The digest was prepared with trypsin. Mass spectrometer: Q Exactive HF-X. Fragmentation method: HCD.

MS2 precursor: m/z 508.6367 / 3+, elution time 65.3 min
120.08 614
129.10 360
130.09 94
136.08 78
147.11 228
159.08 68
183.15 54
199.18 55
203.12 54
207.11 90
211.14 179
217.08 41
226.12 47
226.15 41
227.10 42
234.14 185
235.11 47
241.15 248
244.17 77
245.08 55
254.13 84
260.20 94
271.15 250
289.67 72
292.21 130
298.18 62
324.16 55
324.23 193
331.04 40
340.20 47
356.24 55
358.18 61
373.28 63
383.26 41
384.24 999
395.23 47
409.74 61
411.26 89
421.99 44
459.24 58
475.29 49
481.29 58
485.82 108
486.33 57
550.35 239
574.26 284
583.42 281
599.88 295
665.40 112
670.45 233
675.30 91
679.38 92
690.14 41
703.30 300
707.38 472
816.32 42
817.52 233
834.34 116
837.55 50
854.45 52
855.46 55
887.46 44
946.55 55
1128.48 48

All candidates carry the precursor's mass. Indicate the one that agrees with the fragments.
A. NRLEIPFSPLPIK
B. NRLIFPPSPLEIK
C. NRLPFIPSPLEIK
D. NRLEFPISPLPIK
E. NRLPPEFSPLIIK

Candidate E.

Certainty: very strong, 99%
Fragment annotation:
| m/z | ion |
|---|---|
| 147.11 | y1 |
| 260.20 | y2 |
| 373.28 | y3 |
| 583.42 | y5 |
| 292.21 | y5++ |
| 670.45 | y6 |
| 817.52 | y7 |
| 946.55 | y8 |
| 271.15 | b2 |
| 384.24 | b3 |
| 481.29 | b4 |
| 241.15 | b4++ |
| 289.67 | b5++ |
| 707.38 | b6 |
| 854.45 | b7 |
| 129.10 | y1-H2O |
| 130.09 | y1-NH3 |
| 254.13 | b2-NH3 |
| 356.24 | a3 |
| 679.38 | a6 |
| 183.15 | internal LP-CO |
| 207.11 | internal FS-CO |
| 211.14 | internal LP |
| 227.10 | internal PE |
| 235.11 | internal FS |
| 298.18 | internal SPL |
| 324.16 | internal PPE |
| 324.23 | internal PLI |
| 411.26 | internal SPLI |
| 120.08 | F immonium |
| 855.46 | b7 iso1 |
Likely also present: SRNTDEMVELRILLQSK (4+, m/z 508.78): y2 234.14, b3 358.18, y4 475.29, b5 574.26, b6 703.30, b7 834.34